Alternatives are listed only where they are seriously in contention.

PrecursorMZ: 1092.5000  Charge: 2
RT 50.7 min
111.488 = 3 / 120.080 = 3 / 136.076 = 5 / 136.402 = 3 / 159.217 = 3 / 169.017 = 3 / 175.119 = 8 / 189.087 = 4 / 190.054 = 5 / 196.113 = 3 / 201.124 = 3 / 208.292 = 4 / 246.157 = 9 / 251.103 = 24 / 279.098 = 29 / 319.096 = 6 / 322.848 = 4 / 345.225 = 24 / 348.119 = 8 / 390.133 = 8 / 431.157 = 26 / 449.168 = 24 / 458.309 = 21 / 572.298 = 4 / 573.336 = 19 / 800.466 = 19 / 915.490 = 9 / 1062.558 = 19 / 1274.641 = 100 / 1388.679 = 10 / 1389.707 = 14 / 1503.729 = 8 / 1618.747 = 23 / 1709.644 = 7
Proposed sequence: DYSTVDDNPDFDNLDIVAR (prob. 90%)
Formula: C93H138N24O37 | Calculated monoisotopic mass: 2182.9655 Da | Precursor error: +9.1 ppm | Backbone bonds with an ion: 12 of 18 | Protein match: Coiled-coil domain-containing protein 97 (CCDC97, Q96F63) | Protein positions: 302-320 | Species: Homo sapiens | Stretches of unproven order: D1-Y2, S3-V5, P9-D10, N13-L14
Peak labels:
111.488 = 3 <?> / 120.080 = 3 <immonium F> / 136.076 = 5 <immonium Y> / 136.402 = 3 <?> / 159.217 = 3 <?> / 169.017 = 3 <?> / 175.119 = 8 <y1> / 189.087 = 4 <internal ST> / 190.054 = 5 <?> / 196.113 = 3 <?> / 201.124 = 3 <internal TV> / 208.292 = 4 <?> / 246.157 = 9 <y2> / 251.103 = 24 <a2> / 279.098 = 29 <b2> / 319.096 = 6 <?> / 322.848 = 4 <?> / 345.225 = 24 <y3> / 348.119 = 8 <b3-18> / 390.133 = 8 <?> / 431.157 = 26 <?> / 449.168 = 24 <b4-18> / 458.309 = 21 <y4> / 572.298 = 4 <?> / 573.336 = 19 <y5> / 800.466 = 19 <y7> / 915.490 = 9 <y8> / 1062.558 = 19 <y9> / 1274.641 = 100 <y11> / 1388.679 = 10 <y12> / 1389.707 = 14 <?> / 1503.729 = 8 <?> / 1618.747 = 23 <y14> / 1709.644 = 7 <b15-17>

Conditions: The biological material was derived from Homo sapiens. Precursor fragmentation: HCD.